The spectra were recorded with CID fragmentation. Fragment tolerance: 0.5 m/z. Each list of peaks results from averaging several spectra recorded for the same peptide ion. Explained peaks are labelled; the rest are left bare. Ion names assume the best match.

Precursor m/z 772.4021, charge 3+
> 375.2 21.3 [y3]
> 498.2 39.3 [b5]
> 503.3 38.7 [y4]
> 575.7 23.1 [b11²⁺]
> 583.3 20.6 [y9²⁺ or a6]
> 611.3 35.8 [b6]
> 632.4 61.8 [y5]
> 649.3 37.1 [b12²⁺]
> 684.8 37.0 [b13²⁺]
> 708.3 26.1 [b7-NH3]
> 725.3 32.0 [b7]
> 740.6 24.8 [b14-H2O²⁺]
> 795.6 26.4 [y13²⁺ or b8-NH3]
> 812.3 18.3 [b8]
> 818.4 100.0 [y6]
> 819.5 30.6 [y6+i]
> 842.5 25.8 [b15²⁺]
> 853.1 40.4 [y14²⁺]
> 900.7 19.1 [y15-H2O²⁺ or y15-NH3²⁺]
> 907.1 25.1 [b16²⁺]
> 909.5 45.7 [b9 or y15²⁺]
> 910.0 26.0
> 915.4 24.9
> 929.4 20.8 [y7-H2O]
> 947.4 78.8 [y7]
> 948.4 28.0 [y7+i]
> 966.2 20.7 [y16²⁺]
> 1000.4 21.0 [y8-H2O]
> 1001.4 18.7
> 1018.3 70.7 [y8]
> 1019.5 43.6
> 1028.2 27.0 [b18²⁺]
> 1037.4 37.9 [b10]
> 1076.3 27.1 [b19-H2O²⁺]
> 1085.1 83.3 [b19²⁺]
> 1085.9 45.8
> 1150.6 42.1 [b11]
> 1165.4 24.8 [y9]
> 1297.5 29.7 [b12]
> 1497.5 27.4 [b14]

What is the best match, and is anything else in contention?
IAAEILNSPQLFAEWEQDLK, 99%

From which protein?
Aspartate aminotransferase, cytoplasmic (aat2, O42652), residues 302 to 321.